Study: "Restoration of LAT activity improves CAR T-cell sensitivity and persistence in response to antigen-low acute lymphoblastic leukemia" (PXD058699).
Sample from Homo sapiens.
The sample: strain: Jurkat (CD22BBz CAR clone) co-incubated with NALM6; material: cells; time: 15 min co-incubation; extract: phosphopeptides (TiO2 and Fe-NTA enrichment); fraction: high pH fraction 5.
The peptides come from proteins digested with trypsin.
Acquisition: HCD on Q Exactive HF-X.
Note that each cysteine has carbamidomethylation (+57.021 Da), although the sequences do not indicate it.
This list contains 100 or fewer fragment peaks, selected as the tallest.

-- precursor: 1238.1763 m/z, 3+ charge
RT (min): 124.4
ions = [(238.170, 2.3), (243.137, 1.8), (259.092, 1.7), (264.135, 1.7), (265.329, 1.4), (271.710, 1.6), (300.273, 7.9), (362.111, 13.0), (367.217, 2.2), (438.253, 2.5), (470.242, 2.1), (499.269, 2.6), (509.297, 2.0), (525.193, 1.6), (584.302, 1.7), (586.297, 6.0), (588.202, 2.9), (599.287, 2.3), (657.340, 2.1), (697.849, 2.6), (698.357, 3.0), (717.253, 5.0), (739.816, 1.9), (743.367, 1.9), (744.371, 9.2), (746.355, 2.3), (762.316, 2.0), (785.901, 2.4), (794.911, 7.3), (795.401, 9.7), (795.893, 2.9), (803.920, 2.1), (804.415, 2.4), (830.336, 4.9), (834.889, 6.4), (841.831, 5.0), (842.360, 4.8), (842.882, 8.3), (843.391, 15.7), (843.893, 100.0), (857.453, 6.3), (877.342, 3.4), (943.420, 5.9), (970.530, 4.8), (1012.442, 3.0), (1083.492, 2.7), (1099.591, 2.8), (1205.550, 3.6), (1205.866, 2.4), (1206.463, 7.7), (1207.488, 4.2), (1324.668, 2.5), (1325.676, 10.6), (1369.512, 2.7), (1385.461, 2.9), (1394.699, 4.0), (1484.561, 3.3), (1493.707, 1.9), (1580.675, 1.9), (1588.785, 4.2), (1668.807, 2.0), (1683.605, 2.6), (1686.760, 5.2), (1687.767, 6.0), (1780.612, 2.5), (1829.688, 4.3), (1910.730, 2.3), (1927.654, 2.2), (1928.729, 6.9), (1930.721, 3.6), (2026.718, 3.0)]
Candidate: VPCIEFDDDDYDT(ph)DFVPPS(ph)PEEIISASSSSSK(+4)
Confidence in the match: fairly confident
Modifications: phosphorylation on T13, phosphorylation on S19 and a SILAC label on K32
Precursor error: +3.9 ppm
Explained intensity: 65%
Bonds covered: 18 of 31
From protein: RecQ-like DNA helicase BLM (BLM, P54132)
Position in protein: 286-317
Protein's organism: Homo sapiens
Precursor neutral mass: 3711.507 Da
Order taken from the database: V1-I4, T13-D14, P17-S19, P20-E21, S31-K32
Fragment assignments: 238.170 is y2; 259.092 is int EE; 362.111 is int PPS(ph); 470.242 is b4; 499.269 is y5; 586.297 is y6; 599.287 is b5; 657.340 is y7; 697.849 is y14-H3PO4++; 698.357 is y14-H3PO4++ 13C; 717.253 is int PPS(ph)PEE; 744.371 is y8; 746.355 is b6; 762.316 is int PCIEFD; 794.911 is y16-H3PO4++; 834.889 is y16-H2O++; 843.893 is y16++; 857.453 is y9; 970.530 is y10; 1099.591 is y11; 1206.463 is b10; 1325.676 is y13; 1369.512 is b11; 1394.699 is y14-H3PO4; 1484.561 is b12; 1588.785 is y16-H3PO4; 1686.760 is y16; 1687.767 is y16 13C; 1780.612 is b14; 1829.688 is b15-H3PO4; 1927.654 is b15; 1928.729 is b16-H3PO4; 2026.718 is b16